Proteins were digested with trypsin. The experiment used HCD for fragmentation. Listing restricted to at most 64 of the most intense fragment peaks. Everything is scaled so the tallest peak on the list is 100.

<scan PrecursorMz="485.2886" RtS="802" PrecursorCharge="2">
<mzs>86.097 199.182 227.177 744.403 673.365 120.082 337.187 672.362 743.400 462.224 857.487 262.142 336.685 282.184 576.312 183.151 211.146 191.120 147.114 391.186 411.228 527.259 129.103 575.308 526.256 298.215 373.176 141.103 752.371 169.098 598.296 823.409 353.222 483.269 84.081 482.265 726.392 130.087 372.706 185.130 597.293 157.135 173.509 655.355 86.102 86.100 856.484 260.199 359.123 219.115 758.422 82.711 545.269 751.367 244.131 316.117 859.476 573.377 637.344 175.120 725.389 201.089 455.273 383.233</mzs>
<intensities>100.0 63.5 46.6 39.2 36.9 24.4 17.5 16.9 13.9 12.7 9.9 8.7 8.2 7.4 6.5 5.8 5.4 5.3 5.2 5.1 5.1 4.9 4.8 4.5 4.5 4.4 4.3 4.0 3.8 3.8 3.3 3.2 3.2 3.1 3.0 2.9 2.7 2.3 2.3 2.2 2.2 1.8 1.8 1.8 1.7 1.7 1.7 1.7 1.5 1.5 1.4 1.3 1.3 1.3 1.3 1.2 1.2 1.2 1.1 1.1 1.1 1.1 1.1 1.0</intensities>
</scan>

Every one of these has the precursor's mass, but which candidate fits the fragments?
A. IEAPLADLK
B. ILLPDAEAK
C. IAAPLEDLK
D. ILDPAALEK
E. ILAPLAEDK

(E)
The matched b and y ions number 4 for A, 4 for B, 5 for C, 4 for D and 11 for E.

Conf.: secure
Fragment ions: 86.097 -> L/I immonium, 199.182 -> a2, 227.177 -> b2, 672.362 -> y6, 743.400 -> y7, 462.224 -> y4, 262.142 -> y2, 336.685 -> y6++, 282.184 -> LAP internal, 183.151 -> PL-CO internal, 211.146 -> PL internal, 147.114 -> y1, 391.186 -> y3, 411.228 -> PLAE internal, 129.103 -> y1-H2O, 575.308 -> y5, 526.256 -> PLAED internal, 298.215 -> b3, 373.176 -> y3-H2O, 141.103 -> AP-CO internal, 169.098 -> AP internal, 353.222 -> APLA internal, 84.081 -> K-NH3 immonium, 130.087 -> y1-NH3, 185.130 -> LA internal, 157.135 -> LA-CO internal, 856.484 -> y8, 244.131 -> y2-H2O, 316.117 -> AED internal, 725.389 -> y7-H2O, 201.089 -> AE internal